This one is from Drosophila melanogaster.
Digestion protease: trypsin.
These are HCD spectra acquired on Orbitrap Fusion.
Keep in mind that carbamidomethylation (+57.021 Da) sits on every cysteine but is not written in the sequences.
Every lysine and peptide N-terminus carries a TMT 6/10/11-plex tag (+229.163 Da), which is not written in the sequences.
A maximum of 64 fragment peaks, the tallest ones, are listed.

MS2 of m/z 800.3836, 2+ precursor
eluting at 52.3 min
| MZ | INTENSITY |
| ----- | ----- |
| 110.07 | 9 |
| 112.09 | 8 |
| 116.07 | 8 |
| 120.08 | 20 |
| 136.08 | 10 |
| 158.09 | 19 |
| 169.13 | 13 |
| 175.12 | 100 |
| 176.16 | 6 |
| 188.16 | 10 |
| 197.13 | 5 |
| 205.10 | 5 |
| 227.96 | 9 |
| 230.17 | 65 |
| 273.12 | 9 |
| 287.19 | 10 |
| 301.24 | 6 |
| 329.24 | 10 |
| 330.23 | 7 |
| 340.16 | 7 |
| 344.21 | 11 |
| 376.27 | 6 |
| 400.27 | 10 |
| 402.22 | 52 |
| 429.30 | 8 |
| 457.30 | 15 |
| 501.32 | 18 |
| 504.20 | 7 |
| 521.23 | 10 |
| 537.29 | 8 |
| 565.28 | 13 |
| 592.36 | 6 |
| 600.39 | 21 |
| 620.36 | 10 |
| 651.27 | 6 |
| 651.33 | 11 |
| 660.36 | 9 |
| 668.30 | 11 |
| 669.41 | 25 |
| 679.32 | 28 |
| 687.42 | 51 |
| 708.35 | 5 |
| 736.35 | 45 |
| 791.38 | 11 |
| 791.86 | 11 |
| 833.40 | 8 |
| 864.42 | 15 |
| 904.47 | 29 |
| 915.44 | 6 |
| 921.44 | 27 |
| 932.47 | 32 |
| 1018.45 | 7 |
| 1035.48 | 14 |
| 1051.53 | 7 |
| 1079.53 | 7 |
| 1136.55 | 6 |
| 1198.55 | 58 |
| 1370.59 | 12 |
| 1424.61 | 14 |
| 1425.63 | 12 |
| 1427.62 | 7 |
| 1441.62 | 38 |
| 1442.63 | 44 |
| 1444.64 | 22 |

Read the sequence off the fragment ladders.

A neutral mass of 1598.753 Da follows from the precursor at m/z 800.3836 with charge 2+.

Take water plus a proton (19.018) as the start and read the y series from the C-terminus:
y1 175.12: +156.10 = R
y? 521.23: +346.11 = tentatively C(+57.02) + W, order unknown
y? 668.30: +147.07 = F
y? 864.42: +196.12 = tentatively P + V, order unknown
y? 921.44: +57.02 = G
y? 1035.48: +114.04 = N
y? 1198.55: +163.07 = Y
MH+ exceeds the last y ion by 401.21, corresponding to tentatively D + G, after taking off the terminal +229.16, order unknown

b-ion ladder, read starting at the N-terminus, from a single proton (1.007):
b1 287.19: +286.18 = G with the terminal +229.16
b2 402.22: +115.03 = D
b3 565.28: +163.06 = Y
b4 679.32: +114.04 = N
b5 736.35: +57.03 = G
b6 833.40: +97.05 = P
b7 932.47: +99.07 = V
b8 1079.53: +147.06 = F
b9 1136.55: +57.02 = G

Between the cleavages of b 1136.55 and y 175.12, by the precursor mass: 289.10 = a gap (residues unknown)

That gives GDYNGPVFG<gap 289.10>R; these steps do not settle the rest.

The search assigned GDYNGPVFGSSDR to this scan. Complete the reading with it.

Gap 289.10 -> SSD (289.091)
Whole peptide: calculated 1598.753 Da, measured 1598.753.

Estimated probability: 0.99
Matched peaks: 112.09: immonium R-NH3; 120.08: immonium F; 136.08: immonium Y; 158.09: y1-NH3; 169.13: internal PV-CO; 175.12: y1; 197.13: internal PV; 205.10: internal FG; 230.17: whole tag; 273.12: y2-NH3; 287.19: b1; 402.22: b2; 504.20: y5-NH3; 521.23: y5; 537.29: a3; 565.28: b3; 651.27: y6-NH3; 651.33: a4; 668.30: y6; 679.32: b4; 708.35: a5; 736.35: b5; 791.38: parent-H2O^2; 791.86: parent-NH3^2; 833.40: b6; 864.42: y8; 904.47: a7; 915.44: b7-NH3; 921.44: y9; 932.47: b7; 1018.45: y10-NH3; 1035.48: y10; 1051.53: a8; 1079.53: b8; 1136.55: b9; 1198.55: y11